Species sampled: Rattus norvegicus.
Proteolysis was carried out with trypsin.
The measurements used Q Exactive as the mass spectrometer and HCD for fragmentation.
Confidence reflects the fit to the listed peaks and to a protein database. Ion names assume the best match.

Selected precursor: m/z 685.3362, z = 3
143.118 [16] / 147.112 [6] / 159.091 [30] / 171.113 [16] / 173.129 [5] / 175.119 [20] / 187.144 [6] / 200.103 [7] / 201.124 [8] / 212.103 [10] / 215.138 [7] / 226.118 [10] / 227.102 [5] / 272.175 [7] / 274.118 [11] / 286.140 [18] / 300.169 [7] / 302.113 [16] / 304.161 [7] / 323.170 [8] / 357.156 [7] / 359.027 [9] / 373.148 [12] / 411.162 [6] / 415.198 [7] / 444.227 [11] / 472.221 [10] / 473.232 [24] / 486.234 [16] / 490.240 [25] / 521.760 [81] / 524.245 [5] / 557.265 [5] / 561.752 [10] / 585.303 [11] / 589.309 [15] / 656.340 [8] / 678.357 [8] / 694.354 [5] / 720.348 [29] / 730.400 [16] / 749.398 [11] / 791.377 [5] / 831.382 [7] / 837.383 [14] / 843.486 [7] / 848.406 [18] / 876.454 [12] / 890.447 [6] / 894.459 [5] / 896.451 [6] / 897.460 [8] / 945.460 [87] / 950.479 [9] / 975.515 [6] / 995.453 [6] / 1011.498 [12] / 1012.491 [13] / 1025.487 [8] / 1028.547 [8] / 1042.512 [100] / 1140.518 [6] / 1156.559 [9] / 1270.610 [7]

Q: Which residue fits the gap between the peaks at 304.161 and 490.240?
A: The peaks are 186.079 apart, matching tryptophan (W) with residue mass 186.079.

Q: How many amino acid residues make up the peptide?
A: Peptide length = 17 residues.

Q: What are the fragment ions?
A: 175.119 y1 +R; 304.161 y2 +E; 490.240 y3 +W; 589.309 y4 +V; 720.348 y5 +M; 848.406 y6 +Q; 945.460 y7 +P; 473.232 y7^2+; 1042.512 y8 +P; 521.760 y8^2+; 1156.559 y9 +N; 171.113 b2 +VA; 286.140 b3 +D; 472.221 b4 +W; 585.303 b5 +L; 656.340 b6 +A; 1012.491 b9 +QNN; 831.382 y6-17; 1025.487 y8-17; 995.453 b9-17; 143.118 a2; 444.227 a4; 200.103 AQ internal; 212.103 NP internal; 226.118 PQ internal; 272.175 WL-28 internal; 274.118 DW-28 internal; 300.169 WL internal; 302.113 DW internal; 323.170 PPQ internal; 357.156 PQM internal; 373.148 ADW internal; 415.198 DWL internal; 486.234 ADWL internal; 159.091 W immonium

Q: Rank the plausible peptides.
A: VADWLAQNNPPQMVWER - confident, 99%

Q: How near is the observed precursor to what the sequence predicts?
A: With a calculated m/z of 685.3353, the error comes to +1.4 ppm.

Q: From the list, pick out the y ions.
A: y1, y2, y3, y4, y5, y6, y7, y8 and y9.

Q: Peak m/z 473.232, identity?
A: m/z 473.232 is identified as y7^2+, representing the last 7 residues (PQMVWER), charge 2+.